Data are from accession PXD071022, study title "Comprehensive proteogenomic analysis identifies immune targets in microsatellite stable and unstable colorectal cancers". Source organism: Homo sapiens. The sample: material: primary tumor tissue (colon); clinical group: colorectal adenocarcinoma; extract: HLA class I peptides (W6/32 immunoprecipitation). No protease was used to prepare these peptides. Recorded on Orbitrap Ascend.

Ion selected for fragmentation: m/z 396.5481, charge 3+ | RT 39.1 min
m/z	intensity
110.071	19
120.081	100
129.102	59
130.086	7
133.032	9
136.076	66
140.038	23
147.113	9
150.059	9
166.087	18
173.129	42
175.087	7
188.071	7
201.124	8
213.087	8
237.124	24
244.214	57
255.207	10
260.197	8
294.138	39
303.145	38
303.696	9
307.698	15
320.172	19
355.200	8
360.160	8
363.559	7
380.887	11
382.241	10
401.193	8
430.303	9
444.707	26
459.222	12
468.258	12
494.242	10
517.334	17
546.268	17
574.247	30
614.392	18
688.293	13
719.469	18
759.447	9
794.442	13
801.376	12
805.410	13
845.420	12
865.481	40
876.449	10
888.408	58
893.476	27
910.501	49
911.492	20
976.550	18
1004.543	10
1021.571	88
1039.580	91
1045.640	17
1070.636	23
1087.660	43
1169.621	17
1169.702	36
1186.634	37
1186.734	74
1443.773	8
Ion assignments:
- y1, 147.113
- y2, 260.197
- y4, 430.303
- y5, 517.334
- y6, 614.392
- y6^2, 307.698
- b5, 459.222
- b6, 574.247
- y1-H2O, 129.102
- y1-NH3, 130.086
Putative IDs: {"KTDGGDPSGLLK": "90%"}
Chemical formula: C50H86N14O19
Calculated monoisotopic mass: 1186.6194 Da
Error: +2.6 ppm
Bonds covered: 6 of 11
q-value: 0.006
Source protein: 5-aminolevulinate synthase, non-specific, mitochondrial (ALAS1, P13196)
Species: Homo sapiens
Residues whose order the peaks leave open: K1-G5, G9-L10